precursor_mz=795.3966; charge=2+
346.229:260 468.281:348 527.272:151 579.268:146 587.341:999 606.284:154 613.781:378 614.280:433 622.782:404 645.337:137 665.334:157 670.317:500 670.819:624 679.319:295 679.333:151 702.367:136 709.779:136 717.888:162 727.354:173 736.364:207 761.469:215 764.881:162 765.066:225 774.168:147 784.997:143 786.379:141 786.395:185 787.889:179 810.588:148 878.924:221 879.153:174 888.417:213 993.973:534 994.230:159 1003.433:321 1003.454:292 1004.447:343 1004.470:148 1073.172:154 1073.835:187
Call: MTVKGQNEDPGSLLT (90%)
Modifications: none | Elemental formula: C66H112N18O25S | Calculated mass: 1588.7767 Da | Explained intensity: 54% | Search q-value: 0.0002 | Organism: Mus musculus | Observed mass: 1588.779 Da | Residues the ladder does not order: M1-Q6, N7-E8, P10-G11, L14-T15
What each peak is: 346.23 y3, 468.28 int(PGSLL), 579.27 b11 2+, 587.34 y6, 613.78 b12-H2O 2+, 614.28 b12-NH3 2+, 622.78 b12 2+, 645.34 b6, 670.32 b13-H2O 2+, 670.82 b13-NH3 2+, 679.32 b13 2+, 702.37 y7, 727.35 b14-NH3 2+, 786.40 parent-H2O 2+, 888.42 b8, 1003.45 b9

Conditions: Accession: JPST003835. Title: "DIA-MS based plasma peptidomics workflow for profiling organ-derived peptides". Source organism: Mus musculus. Digestion protocol: none (no protease). Data acquired on timsTOF HT.